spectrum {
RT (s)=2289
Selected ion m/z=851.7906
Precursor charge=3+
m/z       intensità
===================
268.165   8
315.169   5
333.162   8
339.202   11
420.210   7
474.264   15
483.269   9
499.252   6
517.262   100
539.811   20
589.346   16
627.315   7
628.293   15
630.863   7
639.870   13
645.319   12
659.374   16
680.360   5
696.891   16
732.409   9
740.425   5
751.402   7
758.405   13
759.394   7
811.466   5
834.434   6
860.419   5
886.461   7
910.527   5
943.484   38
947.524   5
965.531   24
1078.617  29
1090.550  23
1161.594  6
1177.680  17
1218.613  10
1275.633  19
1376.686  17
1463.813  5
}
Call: APVAPSEVTLLVTGGAFGQLQPSEGK
P(correct): 99%
Formula: C114H185N29O37; Calculated monoisotopic mass: 2552.3486 Da; Precursor mass error: +0.5 ppm; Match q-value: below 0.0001; Observed mass: 2552.350 Da; Residues whose order the peaks leave open: A1-V3, P5-V8, T9-L10, S23-K26
Explained peaks: y4 = 420.210, y5 = 517.262, y6 = 645.319, y7 = 758.405, y8 = 886.461, y9 = 943.484, y10 = 1090.550, y11 = 1161.594, y12 = 1218.613, y13 = 1275.633, y14 = 1376.686, b3 = 268.165, b4 = 339.202, b8 = 751.402, b10 = 965.531, b11 = 1078.617, b12 = 1177.680, b16 = 1463.813, y3-18 = 315.169, y5-18 = 499.252, y6-18 = 627.315, y6-17 = 628.293, b9-18 = 834.434, b10-18 = 947.524

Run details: The material is from Myxococcus xanthus DK 1622. The sample: strain: DK1622 background; material: cells. Enzyme used for proteolysis: trypsin. Tandem mass spectra were obtained on Orbitrap Exploris 480 by means of HCD fragmentation.